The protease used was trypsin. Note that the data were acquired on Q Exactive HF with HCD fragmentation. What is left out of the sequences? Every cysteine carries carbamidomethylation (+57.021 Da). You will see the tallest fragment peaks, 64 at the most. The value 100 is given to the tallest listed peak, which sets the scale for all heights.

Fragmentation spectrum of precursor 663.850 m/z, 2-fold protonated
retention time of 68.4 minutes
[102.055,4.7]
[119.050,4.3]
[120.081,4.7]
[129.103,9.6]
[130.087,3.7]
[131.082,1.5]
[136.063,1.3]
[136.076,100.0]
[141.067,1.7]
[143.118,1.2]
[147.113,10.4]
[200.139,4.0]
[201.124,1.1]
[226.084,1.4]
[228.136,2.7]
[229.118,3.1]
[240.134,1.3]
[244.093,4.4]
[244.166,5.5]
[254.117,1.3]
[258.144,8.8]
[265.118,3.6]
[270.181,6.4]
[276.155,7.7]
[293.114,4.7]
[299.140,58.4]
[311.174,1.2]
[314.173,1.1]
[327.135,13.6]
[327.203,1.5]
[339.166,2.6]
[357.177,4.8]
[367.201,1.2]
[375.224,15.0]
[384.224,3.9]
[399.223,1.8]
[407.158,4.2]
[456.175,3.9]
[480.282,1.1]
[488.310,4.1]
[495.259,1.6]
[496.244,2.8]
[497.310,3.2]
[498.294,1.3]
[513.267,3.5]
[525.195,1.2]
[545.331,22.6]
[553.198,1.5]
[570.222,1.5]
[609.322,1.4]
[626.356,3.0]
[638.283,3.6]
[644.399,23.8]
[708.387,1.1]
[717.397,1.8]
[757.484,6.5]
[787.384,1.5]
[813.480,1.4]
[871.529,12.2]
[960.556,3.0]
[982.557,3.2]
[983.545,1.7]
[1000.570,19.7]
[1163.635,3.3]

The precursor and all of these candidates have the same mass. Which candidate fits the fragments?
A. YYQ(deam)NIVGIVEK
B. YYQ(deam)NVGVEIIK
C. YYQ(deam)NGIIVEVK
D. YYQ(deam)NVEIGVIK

Answer A: YYQ(deam)NIVGIVEK. In terms of matched b and y ions, the counts are 13 for A, 8 for B, 9 for C and 8 for D.

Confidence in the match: firm
Interpreted peaks: Imm-E at 102.055 | y1-H2O at 129.103 | y1-NH3 at 130.087 | Imm-Y at 136.076 | y1 at 147.113 | internal NI-CO at 200.139 | internal VE-CO at 201.124 | internal NI at 228.136 | internal VE at 229.118 | internal Q(deam)N at 244.093 | y2-H2O at 258.144 | internal YQ(deam)-CO at 265.118 | internal IVG at 270.181 | y2 at 276.155 | internal YQ(deam) at 293.114 | a2 at 299.140 | b2 at 327.135 | internal NIV at 327.203 | internal Q(deam)NI at 357.177 | y3 at 375.224 | internal NIVG at 384.224 | internal GIVE at 399.223 | internal YQ(deam)N at 407.158 | b3 at 456.175 | y4 at 488.310 | y5 at 545.331 | b4-NH3 at 553.198 | b4 at 570.222 | y6 at 644.399 | y7 at 757.484 | y8 at 871.529 | y9-H2O at 982.557 | y9-NH3 at 983.545 | y9 at 1000.570 | y10 at 1163.635